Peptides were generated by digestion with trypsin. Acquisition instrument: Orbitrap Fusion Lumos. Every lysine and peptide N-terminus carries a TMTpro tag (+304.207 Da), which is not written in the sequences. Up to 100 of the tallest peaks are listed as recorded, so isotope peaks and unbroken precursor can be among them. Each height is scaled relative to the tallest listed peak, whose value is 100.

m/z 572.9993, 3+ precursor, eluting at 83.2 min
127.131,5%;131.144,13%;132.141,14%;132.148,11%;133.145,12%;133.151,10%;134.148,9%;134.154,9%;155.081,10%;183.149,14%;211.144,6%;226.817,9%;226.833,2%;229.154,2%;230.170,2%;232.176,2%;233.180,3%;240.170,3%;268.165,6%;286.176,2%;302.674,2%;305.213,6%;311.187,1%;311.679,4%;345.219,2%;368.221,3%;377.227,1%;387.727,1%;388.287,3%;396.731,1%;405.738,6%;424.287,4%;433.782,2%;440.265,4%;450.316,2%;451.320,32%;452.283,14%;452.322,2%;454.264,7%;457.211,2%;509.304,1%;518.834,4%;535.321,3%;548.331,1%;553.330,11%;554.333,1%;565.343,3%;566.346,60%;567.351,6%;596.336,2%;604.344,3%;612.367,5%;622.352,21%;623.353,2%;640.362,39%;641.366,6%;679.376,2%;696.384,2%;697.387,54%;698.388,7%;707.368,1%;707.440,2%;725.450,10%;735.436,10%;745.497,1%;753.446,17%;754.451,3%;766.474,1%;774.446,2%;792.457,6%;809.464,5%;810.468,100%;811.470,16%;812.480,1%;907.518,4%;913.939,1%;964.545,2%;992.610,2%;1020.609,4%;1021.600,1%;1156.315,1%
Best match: FTSLGPLMDK 99%
Chemical formula: C66[13C]14H131N13[15N]4O21S; Bonds covered: 9 of 9; Order not shown by the fragments: none
Interpreted peaks: 127.131 tag reporter; 131.144 tag reporter; 132.141 tag reporter; 132.148 tag reporter; 133.145 tag reporter; 133.151 tag reporter; 134.148 tag reporter; 134.154 tag reporter; 155.081 internal GP; 183.149 internal PL-28; 211.144 internal PL; 268.165 internal LGP; 305.213 whole tag; 396.731 y4-18^2; 405.738 y4^2; 424.287 a1; 451.320 y1; 452.283 b1; 452.322 y1 M+1; 454.264 y5^2; 457.211 internal PLMD; 535.321 b2-18; 548.331 y2-18; 553.330 b2; 554.333 b2 M+1; 566.346 y2; 567.351 y2 M+1; 612.367 a3; 622.352 b3-18; 623.353 b3-18 M+1; 640.362 b3; 641.366 b3 M+1; 679.376 y3-18; 697.387 y3; 698.388 y3 M+1; 725.450 a4; 735.436 b4-18; 753.446 b4; 754.451 b4 M+1; 792.457 b5-18; 810.468 b5; 811.470 b5 M+1; 812.480 b5 M+2; 907.518 b6; 964.545 y6; 992.610 a7; 1020.609 b7